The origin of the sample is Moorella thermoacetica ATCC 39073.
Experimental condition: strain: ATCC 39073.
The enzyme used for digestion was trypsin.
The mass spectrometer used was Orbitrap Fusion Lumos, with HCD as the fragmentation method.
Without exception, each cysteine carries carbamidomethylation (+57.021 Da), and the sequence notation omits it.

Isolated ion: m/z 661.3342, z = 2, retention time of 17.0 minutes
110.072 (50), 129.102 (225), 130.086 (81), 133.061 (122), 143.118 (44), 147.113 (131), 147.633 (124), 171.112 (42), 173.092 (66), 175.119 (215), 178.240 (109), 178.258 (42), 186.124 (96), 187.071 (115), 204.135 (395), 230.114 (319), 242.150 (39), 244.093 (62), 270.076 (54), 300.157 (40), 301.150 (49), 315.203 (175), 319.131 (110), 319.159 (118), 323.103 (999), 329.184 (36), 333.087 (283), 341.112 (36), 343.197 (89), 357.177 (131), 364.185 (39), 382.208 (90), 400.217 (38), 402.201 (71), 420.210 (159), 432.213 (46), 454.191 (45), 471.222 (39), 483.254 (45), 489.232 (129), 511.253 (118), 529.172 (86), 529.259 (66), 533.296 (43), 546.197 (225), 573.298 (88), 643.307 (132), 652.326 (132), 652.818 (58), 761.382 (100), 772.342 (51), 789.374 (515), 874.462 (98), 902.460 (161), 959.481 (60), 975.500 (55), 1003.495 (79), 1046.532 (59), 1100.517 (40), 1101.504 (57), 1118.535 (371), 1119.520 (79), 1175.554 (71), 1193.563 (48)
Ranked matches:
* RTVSESEITDGK [99%]
PTMs: none
Chemical formula: C53H92N16O23
Theoretical neutral mass: 1320.6521 Da
Mass error: +1.3 ppm
Intensity explained: 41%
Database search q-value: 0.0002
Measured neutral mass: 1320.654 Da
Order taken from the database: R1-E5, S6-E7
What each peak is: 129.102 -> y1-H2O, 130.086 -> y1-NH3, 147.113 -> y1, 186.124 -> y2-H2O, 204.135 -> y2, 301.150 -> y3-H2O, 319.159 -> y3, 402.201 -> y4-H2O, 420.210 -> y4, 533.296 -> y5, 573.298 -> b5, 643.307 -> b6-NH3, 652.326 -> parent-H2O²⁺, 652.818 -> parent-NH3²⁺, 761.382 -> a7, 772.342 -> b7-NH3, 789.374 -> b7, 874.462 -> a8, 902.460 -> b8, 1100.517 -> b10-H2O, 1101.504 -> b10-NH3, 1118.535 -> b10, 1175.554 -> b11